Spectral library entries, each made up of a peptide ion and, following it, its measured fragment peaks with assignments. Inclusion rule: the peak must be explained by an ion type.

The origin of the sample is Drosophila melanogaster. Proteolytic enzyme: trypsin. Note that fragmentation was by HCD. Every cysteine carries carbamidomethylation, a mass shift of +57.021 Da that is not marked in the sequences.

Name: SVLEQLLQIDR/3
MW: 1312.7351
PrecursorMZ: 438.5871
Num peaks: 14
101.072 268 imm(Q)
159.113 999 a2
175.120 470 y1
187.109 216 b2
273.120 137 y2-NH3
290.147 120 y2
300.193 111 b3
371.194 282 LEQ internal
403.231 350 y3
514.266 167 y4-NH3
531.291 914 y4
644.375 423 y5
757.459 171 y6
885.520 167 y7
Reliability: very high, 99%

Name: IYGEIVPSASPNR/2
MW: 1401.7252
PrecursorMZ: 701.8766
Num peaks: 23
136.076 290 imm(Y)
175.119 39 y1
249.161 250 a2
277.156 117 b2
300.156 90 GEI internal
334.177 359 b3
350.136 128 YGE internal
399.225 45 GEIV internal
435.226 71 a4
463.220 196 b4
473.249 34 y4
544.281 24 y5
548.310 49 a5
576.306 39 b5
631.319 23 y6
710.361 23 y7-H2O
711.349 33 y7-NH3
728.372 999 y7
827.441 296 y8
940.525 155 y9
1069.570 24 y10
1126.590 295 y11
1289.656 25 y12
Reliability: high, 90%

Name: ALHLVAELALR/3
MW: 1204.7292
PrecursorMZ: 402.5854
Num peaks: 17
102.056 278 imm(E)
110.072 236 imm(H)
157.134 356 a2
158.093 260 y1-NH3
175.120 819 y1
288.204 554 y2
322.189 587 b3
359.242 999 y3
421.257 146 HLVA internal
435.274 396 b4
472.327 855 y4
534.340 602 b5
583.356 176 y5-H2O
601.372 259 y5
605.380 347 b6
706.426 145 a7
734.422 155 b7
Reliability: very high, 99%